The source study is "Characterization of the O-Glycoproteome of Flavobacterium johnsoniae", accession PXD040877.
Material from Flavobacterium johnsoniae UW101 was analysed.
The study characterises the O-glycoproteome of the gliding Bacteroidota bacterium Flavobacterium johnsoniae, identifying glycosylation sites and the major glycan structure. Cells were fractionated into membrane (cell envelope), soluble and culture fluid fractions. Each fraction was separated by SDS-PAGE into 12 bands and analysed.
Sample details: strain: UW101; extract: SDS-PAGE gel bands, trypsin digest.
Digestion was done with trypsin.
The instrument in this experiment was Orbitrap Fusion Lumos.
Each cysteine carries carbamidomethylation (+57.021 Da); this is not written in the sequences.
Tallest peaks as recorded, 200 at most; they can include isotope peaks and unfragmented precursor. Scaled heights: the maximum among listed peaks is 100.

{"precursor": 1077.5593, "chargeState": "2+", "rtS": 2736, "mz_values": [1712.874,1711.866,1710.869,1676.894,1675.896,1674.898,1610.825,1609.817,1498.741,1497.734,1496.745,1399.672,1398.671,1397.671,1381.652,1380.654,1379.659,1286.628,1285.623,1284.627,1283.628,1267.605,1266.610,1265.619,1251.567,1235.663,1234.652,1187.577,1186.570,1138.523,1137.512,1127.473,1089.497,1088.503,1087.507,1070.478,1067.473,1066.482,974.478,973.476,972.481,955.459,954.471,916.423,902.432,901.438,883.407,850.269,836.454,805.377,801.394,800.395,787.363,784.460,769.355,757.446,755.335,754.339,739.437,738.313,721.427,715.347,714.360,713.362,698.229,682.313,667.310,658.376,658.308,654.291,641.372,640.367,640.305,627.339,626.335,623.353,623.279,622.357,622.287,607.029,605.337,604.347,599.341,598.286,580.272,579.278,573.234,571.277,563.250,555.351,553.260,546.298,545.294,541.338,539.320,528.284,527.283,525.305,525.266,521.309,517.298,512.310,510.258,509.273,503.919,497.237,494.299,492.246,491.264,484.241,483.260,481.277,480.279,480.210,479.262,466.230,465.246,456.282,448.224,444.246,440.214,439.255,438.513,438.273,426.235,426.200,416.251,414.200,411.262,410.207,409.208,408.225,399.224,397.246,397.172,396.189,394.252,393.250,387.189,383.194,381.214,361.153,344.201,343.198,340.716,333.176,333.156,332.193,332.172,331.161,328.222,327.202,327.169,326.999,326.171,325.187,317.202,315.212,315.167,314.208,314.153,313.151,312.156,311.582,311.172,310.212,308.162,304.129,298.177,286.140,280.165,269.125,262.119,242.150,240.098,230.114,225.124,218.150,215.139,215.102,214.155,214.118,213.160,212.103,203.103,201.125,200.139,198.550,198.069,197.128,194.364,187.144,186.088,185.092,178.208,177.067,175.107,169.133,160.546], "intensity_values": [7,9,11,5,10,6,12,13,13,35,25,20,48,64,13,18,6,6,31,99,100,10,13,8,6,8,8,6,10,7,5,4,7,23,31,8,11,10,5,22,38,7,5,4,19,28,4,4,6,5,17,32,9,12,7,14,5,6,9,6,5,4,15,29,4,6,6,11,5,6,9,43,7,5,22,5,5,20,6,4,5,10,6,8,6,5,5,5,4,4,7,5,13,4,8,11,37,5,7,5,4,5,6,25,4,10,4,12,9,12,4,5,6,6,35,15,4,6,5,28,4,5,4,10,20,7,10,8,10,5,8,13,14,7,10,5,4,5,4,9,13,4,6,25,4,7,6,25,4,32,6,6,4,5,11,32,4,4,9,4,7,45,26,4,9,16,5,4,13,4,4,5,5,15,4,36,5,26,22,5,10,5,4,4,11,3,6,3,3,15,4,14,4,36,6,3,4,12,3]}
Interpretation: TTQLTLVNPVDATSSFFNAK, firm
Calculated monoisotopic mass: 2153.1004 Da
Precursor mass error: +1.7 ppm
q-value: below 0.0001
Protein's organism: Flavobacterium johnsoniae
Observed mass: 2153.104 Da
Stretches of unproven order: A19-K20
Peaks accounted for: 218.150 [y2], 332.193 [y3], 479.262 [y4], 626.335 [y5], 713.362 [y6], 800.395 [y7], 901.438 [y8], 972.481 [y9], 1087.507 [y10], 1186.570 [y11], 1283.628 [y12], 1397.671 [y13], 1496.745 [y14], 1609.817 [y15], 1710.869 [y16], 203.103 [b2], 331.161 [b3], 444.246 [b4], 545.294 [b5], 658.376 [b6], 757.446 [b7], 200.139 [y2-H2O], 201.125 [y2-NH3], 315.167 [y3-NH3], 954.471 [y9-H2O], 955.459 [y9-NH3], 1070.478 [y10-NH3], 1265.619 [y12-H2O], 1266.610 [y12-NH3], 1379.659 [y13-H2O], 1380.654 [y13-NH3], 185.092 [b2-H2O], 313.151 [b3-H2O], 426.235 [b4-H2O], 527.283 [b5-H2O], 640.367 [b6-H2O], 739.437 [b7-H2O], 1235.663 [b12-H2O], 175.107 [a2], 416.251 [a4], 517.298 [a5], 169.133 [PV-CO internal], 186.088 [NA internal], 187.144 [LT-CO internal], 197.128 [PV internal], 212.103 [NP internal], 213.160 [LV internal], 214.118 [VN internal], 214.155 [QL-CO internal], 215.102 [VD internal], 215.139 [LT internal], 230.114 [TQ internal], 242.150 [QL internal], 262.119 [FN internal], 286.140 [VDA internal], 310.212 [LTL-H2O internal], 311.172 [VNP internal], 312.156 [PVD internal], 314.208 [TLV internal], 325.187 [TQL-H2O internal], 327.202 [LVN internal], 328.222 [LTL internal], 333.156 [FNA internal], 343.198 [TQL internal], 383.194 [PVDA internal], 387.189 [VDAT internal], 426.200 [NPVD internal], 456.282 [QLTL internal], 484.241 [PVDAT internal], 571.277 [PVDATS internal], 314.153 [b3-H2O iso1], 344.201 [TQL internal iso1], 528.284 [b5-H2O iso1], 546.298 [b5 iso1], 627.339 [y5 iso1], 641.372 [b6-H2O iso1], 714.360 [y6 iso1], 801.394 [y7 iso1], 973.476 [y9 iso1], 974.478 [y9 iso2], 1088.503 [y10 iso1], 1089.497 [y10 iso2], 1187.577 [y11 iso1], 1267.605 [y12-NH3 iso1], 1284.627 [y12 iso1], 1285.623 [y12 iso2], 1286.628 [y12 iso3], 1381.652 [y13-NH3 iso1], 1398.671 [y13 iso1], 1399.672 [y13 iso2], 1610.825 [y15 iso1], 1711.866 [y16 iso1], 1712.874 [y16 iso2]